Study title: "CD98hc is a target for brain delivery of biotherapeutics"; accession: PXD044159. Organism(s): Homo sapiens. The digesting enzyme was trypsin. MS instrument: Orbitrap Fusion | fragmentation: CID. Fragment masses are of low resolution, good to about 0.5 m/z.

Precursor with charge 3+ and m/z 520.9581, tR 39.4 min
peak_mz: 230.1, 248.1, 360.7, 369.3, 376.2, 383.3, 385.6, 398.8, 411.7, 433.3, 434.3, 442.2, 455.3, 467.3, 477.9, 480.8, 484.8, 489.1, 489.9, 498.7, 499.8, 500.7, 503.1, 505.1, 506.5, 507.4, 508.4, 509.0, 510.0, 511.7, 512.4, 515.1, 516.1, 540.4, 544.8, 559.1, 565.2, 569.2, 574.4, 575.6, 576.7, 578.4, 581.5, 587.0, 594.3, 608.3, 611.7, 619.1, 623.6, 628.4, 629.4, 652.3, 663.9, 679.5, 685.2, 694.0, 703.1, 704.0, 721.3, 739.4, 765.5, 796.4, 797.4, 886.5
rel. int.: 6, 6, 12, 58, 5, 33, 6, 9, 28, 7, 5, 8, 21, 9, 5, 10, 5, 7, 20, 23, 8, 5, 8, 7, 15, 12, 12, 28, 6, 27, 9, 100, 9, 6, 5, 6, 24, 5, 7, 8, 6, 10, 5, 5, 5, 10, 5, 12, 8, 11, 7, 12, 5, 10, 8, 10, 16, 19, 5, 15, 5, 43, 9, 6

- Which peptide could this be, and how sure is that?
  [TMT6plex]-VIWHGSSPHGVR
Reliability: 99%

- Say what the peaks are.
  b4 2+ = 383.3; y8 2+ = 398.8; b5 2+ or y11 3+ = 411.7; b2 = 442.2; b6 2+ = 455.3; y9 2+ = 467.3; b7-H2O 2+ = 489.9; b7 2+ = 498.7; prec-H2O 3+ = 515.1; y5 = 565.2; b3 = 628.4; y6 = 652.3; b11 2+ = 694.0; y7 = 739.4; b4 = 765.5; y8 = 796.4; y8 M+1 = 797.4

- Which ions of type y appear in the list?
  y5, y6, y7, y8 and y9.

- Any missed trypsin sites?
  No missed sites.